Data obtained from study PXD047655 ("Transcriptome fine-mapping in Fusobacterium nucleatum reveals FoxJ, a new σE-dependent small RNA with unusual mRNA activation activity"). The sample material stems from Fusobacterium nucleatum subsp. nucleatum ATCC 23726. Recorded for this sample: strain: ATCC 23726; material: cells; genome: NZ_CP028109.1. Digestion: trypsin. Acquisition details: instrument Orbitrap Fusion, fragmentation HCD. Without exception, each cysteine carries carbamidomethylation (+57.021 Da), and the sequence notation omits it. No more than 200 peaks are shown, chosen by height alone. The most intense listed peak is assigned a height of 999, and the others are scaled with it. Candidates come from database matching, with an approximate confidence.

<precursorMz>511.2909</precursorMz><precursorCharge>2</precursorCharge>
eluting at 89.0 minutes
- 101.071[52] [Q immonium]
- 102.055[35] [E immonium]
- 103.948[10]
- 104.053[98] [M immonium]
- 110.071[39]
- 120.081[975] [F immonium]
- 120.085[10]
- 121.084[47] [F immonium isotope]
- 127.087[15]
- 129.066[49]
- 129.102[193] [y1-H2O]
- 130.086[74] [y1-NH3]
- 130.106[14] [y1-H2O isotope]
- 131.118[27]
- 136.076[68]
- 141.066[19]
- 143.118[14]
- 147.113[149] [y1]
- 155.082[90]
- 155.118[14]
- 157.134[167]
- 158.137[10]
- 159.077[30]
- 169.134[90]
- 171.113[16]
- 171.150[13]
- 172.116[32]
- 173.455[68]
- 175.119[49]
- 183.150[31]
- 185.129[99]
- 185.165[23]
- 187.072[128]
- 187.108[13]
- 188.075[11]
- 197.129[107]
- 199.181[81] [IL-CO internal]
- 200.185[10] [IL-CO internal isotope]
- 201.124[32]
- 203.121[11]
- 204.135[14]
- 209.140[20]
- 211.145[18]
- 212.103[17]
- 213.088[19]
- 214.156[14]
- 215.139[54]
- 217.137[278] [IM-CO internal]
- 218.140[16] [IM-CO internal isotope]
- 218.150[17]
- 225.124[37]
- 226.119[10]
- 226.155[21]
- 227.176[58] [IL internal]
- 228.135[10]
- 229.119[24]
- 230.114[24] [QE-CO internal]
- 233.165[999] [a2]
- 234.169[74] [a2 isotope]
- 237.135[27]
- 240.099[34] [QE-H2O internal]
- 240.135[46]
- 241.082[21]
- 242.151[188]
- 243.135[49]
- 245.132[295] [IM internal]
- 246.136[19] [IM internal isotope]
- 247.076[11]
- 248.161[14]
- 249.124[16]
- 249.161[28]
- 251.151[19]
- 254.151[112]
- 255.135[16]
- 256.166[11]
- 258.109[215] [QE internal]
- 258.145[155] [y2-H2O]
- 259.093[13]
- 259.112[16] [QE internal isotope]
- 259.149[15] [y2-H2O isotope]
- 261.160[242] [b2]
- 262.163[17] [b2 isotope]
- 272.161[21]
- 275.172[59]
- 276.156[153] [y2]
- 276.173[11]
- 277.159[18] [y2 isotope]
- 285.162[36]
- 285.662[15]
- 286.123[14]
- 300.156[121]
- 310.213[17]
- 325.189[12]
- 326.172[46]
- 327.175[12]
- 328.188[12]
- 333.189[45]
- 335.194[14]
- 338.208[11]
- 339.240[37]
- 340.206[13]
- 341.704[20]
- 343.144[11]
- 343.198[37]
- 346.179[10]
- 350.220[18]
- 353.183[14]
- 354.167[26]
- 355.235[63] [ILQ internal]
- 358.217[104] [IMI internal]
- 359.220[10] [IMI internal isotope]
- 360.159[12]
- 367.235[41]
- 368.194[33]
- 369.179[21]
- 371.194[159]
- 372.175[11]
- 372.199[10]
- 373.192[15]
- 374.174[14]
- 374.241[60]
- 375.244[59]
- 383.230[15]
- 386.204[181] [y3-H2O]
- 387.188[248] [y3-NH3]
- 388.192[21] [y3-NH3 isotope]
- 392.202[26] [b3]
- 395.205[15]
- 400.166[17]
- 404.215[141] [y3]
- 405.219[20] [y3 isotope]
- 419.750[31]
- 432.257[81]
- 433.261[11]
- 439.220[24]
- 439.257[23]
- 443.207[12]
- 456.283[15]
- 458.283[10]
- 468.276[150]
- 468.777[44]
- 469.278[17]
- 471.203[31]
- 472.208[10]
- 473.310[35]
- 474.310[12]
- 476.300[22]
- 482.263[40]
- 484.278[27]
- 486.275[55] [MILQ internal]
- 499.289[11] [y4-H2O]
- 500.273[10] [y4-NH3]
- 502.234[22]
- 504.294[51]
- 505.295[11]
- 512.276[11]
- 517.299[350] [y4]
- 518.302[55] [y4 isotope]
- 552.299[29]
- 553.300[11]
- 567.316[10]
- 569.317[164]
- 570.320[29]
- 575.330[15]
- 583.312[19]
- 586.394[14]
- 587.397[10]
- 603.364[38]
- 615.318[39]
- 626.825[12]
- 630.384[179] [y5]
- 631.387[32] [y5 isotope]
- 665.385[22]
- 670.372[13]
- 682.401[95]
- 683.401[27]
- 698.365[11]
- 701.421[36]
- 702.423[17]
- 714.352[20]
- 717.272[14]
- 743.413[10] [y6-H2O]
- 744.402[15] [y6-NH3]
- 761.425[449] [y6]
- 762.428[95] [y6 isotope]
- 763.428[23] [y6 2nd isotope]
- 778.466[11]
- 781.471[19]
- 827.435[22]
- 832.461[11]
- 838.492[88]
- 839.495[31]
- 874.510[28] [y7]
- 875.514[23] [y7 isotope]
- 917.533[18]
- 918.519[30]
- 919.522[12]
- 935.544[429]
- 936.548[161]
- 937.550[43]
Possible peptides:
* FIMILQEK | 99%
Calculated monoisotopic mass: 1020.5678 Da | Matched intensity: 54% | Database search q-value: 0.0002 | Protein: Peptidase S8/S53 domain-containing protein (HMPREF0397_1075, D5RCZ0) | Location: 59-66 | Organism: Fusobacterium nucleatum
Probably co-isolated: IAGELLPGVIHVSAR/3 at m/z 511.30, with 175.119 -> y1 | 185.129 -> b2 | 242.151 -> b3 | 333.189 -> y3 | 371.194 -> b4 | 432.257 -> y4 | 484.278 -> b5 | 569.317 -> y5 | 682.401 -> y6 | 781.471 -> y7 | 838.492 -> y8 | 935.544 -> y9